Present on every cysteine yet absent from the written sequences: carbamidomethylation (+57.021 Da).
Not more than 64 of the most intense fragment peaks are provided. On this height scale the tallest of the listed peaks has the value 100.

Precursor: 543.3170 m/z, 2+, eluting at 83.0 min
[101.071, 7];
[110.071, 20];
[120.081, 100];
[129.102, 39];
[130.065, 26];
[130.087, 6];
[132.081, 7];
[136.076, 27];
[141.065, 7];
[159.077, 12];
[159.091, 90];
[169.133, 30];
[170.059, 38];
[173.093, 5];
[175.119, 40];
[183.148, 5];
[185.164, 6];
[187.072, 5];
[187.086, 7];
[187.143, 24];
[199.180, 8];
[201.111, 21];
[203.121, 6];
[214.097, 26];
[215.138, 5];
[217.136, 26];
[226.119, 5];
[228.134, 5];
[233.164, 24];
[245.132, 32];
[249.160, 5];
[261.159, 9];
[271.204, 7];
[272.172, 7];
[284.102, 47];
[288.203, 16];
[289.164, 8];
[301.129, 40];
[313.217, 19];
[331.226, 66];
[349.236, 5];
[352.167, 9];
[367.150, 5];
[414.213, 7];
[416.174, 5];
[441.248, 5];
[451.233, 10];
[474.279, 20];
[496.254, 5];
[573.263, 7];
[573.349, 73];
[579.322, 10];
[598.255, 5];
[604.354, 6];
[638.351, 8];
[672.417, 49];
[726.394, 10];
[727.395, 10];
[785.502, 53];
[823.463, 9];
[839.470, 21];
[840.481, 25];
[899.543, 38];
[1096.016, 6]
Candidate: WNLVVWLR
Conf.: 99%
Calculated monoisotopic mass: 1084.6182 Da
Precursor error: +1.2 ppm
Backbone bonds with an ion: 7 of 7
Fragment annotation: [(175.119, "y_1"), (288.203, "y_2"), (474.279, "y_3"), (573.349, "y_4"), (672.417, "y_5"), (785.502, "y_6"), (899.543, "y_7"), (301.129, "b_2"), (414.213, "b_3"), (284.102, "b_2-NH3"), (496.254, "b_4-NH3"), (159.091, "imm W")]

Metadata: Origin (species): Homo sapiens. Recorded for this sample: extract: K-GG peptide immunoprecipitation; dose: 15 mg protein input. Proteolytic enzyme: trypsin. The spectra were recorded with HCD fragmentation.